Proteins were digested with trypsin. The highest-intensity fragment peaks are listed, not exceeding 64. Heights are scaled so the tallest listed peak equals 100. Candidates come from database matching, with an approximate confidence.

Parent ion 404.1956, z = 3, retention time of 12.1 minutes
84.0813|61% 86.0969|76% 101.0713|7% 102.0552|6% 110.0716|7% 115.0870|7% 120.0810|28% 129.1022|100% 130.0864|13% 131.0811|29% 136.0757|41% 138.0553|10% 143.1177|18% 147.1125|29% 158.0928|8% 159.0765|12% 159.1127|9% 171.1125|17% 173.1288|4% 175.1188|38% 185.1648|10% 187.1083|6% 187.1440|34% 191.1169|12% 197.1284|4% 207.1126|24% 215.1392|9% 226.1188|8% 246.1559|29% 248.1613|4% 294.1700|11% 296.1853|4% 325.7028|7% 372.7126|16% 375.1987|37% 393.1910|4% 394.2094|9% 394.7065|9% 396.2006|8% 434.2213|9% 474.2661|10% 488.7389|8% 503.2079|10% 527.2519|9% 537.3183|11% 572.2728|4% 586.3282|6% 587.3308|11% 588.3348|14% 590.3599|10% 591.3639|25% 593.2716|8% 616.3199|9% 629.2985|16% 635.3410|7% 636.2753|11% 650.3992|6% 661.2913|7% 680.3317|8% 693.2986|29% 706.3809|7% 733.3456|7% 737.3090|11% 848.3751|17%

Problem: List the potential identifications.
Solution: AYKDGSDVEAR
Match confidence: 0.99

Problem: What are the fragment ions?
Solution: imm K-NH3 (84.0813); imm E (102.0552); imm Y (136.0757); y1-NH3 (158.0928); y1 (175.1188); a2 (207.1126); y2 (246.1559); y3 (375.1987); y4 (474.2661); y9++ (488.7389); y5-NH3 (572.2728); y7 (733.3456); b7 (737.3090); y8 (848.3751)